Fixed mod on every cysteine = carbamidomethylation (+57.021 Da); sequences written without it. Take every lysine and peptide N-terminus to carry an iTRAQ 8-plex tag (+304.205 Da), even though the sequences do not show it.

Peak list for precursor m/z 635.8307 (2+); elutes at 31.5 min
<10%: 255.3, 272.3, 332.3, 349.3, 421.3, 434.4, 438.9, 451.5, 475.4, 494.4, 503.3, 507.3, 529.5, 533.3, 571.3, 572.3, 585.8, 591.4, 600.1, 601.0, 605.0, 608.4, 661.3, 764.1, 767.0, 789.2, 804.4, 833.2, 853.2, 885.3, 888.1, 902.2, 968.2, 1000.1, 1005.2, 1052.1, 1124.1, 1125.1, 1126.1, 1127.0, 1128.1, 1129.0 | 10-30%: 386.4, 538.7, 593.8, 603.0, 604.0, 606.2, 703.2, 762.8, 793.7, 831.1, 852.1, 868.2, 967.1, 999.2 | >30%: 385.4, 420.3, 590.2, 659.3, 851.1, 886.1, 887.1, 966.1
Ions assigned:
- b3-H2O, 590.2
- b3-H2O isotope, 591.4
- y6, 764.1
- y7-H2O, 833.2
- y7, 851.1
- y7 isotope, 852.1
- b5-H2O, 868.2
- b5, 886.1
- b5 isotope, 887.1
- b6, 999.2
- b6 isotope, 1000.1
First choice: DSTYDLPR
Est. probability: 0.98
Close rivals: n/a
Modifications: only the fixed ones
Chemical formula: C48[13C]7H87N14[15N]O19
Theoretical neutral mass: 1269.6508 Da
Precursor mass error: -3.1 ppm
Share of listed intensity explained: 32%
Bond coverage: 4 of 7
Source protein: GRB2-associated-binding protein 2 (Gab2, Q9EQH1)
Location: 260-267
Residues the ladder does not order: T3-D5, P7-R8

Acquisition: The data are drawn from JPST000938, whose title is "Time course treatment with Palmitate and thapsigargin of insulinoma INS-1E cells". The sample is from Rattus rattus. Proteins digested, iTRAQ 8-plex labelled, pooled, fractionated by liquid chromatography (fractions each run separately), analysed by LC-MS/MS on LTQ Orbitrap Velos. The sample: material: INS-1E insulinoma cells; strain: INS-1E. The proteins had been digested by trypsin. The mass spectrometer used was LTQ Orbitrap Velos, with CID as the fragmentation method. MS2 resolution: low (0.5 m/z tolerance).